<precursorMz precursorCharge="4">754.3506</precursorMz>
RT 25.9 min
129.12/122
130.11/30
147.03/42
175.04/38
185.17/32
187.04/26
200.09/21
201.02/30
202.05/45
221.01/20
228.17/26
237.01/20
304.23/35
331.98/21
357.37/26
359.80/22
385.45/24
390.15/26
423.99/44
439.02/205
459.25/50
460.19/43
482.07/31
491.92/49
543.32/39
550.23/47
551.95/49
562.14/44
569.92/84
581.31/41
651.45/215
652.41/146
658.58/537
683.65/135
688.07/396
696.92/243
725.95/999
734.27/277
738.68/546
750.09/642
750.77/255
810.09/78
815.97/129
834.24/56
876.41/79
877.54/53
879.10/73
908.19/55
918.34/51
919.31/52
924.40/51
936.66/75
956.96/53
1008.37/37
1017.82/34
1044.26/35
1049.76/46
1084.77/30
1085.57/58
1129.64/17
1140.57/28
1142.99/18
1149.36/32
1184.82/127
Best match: no reliable match

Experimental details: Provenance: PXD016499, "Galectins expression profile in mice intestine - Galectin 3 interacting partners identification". The sample comes from Mus musculus. Proteins were subjected to digestion with trypsin. The fragmentation method was HCD. Fragment m/z values are accurate only to about 0.5.